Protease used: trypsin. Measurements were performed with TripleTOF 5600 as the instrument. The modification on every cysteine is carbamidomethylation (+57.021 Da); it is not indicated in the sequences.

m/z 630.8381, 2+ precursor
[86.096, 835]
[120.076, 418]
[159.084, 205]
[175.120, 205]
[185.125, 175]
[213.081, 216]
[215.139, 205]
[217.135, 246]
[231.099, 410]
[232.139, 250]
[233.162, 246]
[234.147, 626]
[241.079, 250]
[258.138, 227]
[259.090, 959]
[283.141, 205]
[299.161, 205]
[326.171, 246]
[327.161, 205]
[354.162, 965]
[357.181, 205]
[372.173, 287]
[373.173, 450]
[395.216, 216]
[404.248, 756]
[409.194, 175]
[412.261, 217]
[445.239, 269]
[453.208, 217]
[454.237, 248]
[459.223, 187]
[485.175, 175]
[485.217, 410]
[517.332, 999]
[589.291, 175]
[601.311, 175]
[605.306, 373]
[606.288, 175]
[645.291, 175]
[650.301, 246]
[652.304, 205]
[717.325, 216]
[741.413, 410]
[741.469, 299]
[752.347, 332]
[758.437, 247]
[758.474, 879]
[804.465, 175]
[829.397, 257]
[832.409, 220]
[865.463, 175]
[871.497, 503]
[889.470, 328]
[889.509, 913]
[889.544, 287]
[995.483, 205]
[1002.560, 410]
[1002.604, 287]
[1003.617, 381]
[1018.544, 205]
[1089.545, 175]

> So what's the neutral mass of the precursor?
It comes to 1259.662 Da, via (m/z − 1.00728) × 2.

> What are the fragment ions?
y2 +SK = 234.147, y4 +GL = 404.248, y5 +L = 517.332, y7 +QL = 758.474, y8 +M = 889.509, y9 +L = 1002.604, b2 +EE = 259.090, b3 +L = 372.173, y8-H2O = 871.497, b2-H2O = 241.079, b3-H2O = 354.162, a2 = 231.099, immonium L/I = 86.096

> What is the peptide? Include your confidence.
EELMQLLGLSK
Confidence in the match: confident
Alternative assignments: n/a